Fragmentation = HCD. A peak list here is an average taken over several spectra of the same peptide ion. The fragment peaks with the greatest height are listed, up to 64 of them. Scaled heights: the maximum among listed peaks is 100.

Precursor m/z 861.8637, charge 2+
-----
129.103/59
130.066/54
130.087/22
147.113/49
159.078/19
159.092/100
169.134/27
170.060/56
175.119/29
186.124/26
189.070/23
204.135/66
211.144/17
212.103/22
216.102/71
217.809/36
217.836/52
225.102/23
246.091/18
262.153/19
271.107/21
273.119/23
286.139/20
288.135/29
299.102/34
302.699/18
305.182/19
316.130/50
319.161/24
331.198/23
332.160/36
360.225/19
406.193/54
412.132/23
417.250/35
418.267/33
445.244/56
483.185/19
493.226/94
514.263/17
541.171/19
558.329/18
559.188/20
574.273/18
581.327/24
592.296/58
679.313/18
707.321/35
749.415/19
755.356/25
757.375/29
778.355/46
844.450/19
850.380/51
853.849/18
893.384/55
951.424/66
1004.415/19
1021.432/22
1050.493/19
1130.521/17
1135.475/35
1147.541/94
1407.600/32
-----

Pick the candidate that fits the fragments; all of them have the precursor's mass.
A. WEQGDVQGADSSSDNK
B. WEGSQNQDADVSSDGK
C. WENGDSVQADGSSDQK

Which one? B, WEGSQNQDADVSSDGK.

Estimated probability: 0.99
Assignments: y1-H2O 129.103, y1-NH3 130.087, y1 147.113, imm W 159.092, y2-H2O 186.124, y2 204.135, internal GSQ 273.119, internal ADV 286.139, a2 288.135, b2 316.130, y3 319.161, y4 406.193, y5 493.226, y6 592.296, y7 707.321, y8 778.355, y9 893.384, y10-NH3 1004.415, y10 1021.432, y11 1135.475, y14 1407.600